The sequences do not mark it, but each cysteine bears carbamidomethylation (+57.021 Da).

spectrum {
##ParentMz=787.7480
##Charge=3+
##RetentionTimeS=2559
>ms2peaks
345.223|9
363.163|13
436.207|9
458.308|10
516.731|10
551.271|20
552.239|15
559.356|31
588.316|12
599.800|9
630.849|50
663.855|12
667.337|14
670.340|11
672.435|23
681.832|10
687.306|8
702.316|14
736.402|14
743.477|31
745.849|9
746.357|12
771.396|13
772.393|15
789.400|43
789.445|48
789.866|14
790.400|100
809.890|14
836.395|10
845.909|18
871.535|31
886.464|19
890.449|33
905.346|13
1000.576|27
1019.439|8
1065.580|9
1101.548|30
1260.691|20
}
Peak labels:
345.223	y3+
458.308	y4+
551.271	b10++
559.356	y5+
599.800	b11++
630.849	y11++
672.435	y6+
736.402	y13++
743.477	y7+
745.849	b13++
746.357	b13++ isotope
771.396	b7-H2O+
789.400	b7+
809.890	b14++
836.395	b15-H2O++
871.535	y8+
890.449	b8+
1000.576	y9+
1101.548	b10+
1260.691	y11+
Best match: SLHHLSNTPNPYEQAITIIGR
Probability correct: 99%
Could also be: nothing close
Modified residues: none
Chemical formula: C104H165N31O32
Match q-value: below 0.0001
Protein's organism: Arabidopsis thaliana
Precursor neutral mass: 2360.222 Da

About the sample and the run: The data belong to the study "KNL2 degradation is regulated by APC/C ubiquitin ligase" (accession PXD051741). The sample originates from Arabidopsis thaliana. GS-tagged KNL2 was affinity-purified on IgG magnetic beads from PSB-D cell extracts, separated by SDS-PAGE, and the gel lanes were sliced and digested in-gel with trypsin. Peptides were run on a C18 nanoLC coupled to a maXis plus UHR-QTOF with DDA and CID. Conditions of this sample: extract: IgG bead affinity purification, in-gel tryptic digest. Cleavage enzyme: trypsin. Instrument: maXis.